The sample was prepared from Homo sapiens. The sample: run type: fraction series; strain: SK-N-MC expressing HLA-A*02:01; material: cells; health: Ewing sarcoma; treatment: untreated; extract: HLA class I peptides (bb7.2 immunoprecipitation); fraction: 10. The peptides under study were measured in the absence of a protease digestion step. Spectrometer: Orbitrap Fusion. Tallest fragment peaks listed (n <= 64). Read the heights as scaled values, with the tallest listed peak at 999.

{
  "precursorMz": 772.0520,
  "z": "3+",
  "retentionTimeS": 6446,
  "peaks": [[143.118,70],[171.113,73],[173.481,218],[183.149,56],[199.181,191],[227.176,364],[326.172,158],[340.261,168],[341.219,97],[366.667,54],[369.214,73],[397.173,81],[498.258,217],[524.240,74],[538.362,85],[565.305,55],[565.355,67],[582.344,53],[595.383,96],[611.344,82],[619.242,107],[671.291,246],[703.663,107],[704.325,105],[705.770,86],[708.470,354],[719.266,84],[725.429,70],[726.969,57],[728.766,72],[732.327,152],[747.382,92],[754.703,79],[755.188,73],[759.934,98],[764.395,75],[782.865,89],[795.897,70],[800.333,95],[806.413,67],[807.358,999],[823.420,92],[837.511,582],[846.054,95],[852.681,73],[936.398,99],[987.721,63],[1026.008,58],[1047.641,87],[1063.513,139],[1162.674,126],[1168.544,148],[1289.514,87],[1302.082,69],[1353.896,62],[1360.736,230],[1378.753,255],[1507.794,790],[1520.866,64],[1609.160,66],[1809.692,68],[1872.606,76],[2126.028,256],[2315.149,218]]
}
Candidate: LLLPTGLEPLDSEEPSETM[Oxidation]GLG - almost certain
Modified residues: oxidation on M19
Chemical formula: C100H164N22O38S
Error: +1.9 ppm
Cleavages seen: 11 of 21
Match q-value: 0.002
Protein: Podocalyxin-like protein 2 (PODXL2, Q9NZ53)
Protein positions: 50-71
Precursor neutral mass: 2313.134 Da
Residues whose order the peaks leave open: P4-T5, P9-L10, S12-E13, P15-G20, L21-G22
Ion assignments: 171.113 -> y(2)-H2O, 199.181 -> a(2), 227.176 -> b(2), 326.172 -> int PLD, 340.261 -> b(3), 369.214 -> int LPTG, 498.258 -> int PTGLE, 538.362 -> b(5), 595.383 -> b(6), 619.242 -> int PSETM[Oxidation]G, 671.291 -> int PLDSEE, 708.470 -> b(7), 807.358 -> y(8), 837.511 -> b(8), 936.398 -> y(9), 1047.641 -> b(10), 1162.674 -> b(11), 1360.736 -> b(13)-H2O, 1378.753 -> b(13), 1507.794 -> b(14), 2126.028 -> b(20)